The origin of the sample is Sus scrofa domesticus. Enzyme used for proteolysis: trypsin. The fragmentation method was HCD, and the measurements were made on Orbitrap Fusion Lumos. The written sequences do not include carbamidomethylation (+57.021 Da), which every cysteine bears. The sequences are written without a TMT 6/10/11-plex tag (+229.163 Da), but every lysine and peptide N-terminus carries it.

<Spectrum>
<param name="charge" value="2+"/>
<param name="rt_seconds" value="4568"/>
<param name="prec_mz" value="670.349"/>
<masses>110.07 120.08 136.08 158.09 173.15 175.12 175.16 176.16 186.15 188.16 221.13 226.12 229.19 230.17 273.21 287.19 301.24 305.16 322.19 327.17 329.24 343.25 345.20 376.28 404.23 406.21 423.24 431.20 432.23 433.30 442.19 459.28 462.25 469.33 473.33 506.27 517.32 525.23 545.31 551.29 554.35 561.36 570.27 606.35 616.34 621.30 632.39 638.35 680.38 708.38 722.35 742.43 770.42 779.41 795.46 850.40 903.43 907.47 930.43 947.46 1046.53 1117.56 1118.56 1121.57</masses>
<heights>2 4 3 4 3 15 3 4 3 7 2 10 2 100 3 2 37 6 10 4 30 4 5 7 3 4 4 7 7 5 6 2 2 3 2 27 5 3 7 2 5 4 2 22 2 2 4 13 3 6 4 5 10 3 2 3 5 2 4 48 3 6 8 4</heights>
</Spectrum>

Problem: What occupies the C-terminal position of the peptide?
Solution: Arginine, i.e. R.

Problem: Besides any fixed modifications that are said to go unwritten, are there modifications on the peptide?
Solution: Yes (oxidation on M6).

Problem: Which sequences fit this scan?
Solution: VPQTDM(ox)TFR, probability 99%

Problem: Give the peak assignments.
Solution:
* 175.12 = y1+
* 322.19 = y2+
* 423.24 = y3+
* 570.27 = y4+
* 329.24 = b1+
* 554.35 = b3+
* 770.42 = b5+
* 158.09 = y1-NH3+
* 305.16 = y2-NH3+
* 406.21 = y3-NH3+
* 506.27 = y4-CH4SO+
* 621.30 = y5-CH4SO+
* 722.35 = y6-CH4SO+
* 850.40 = y7-CH4SO+
* 947.46 = y8-CH4SO+
* 301.24 = a1+
* 742.43 = a5+
* 638.35 = precursor-CH4SO++
* 327.17 = int PQT
* 442.19 = int PQTD
* 120.08 = imm(F)
* 230.17 = tag ion

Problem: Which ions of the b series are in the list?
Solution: b1, b3 and b5.

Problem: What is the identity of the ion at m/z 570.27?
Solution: It is y4+ at m/z 570.27: the last 4 residues (MTFR), charge 1+.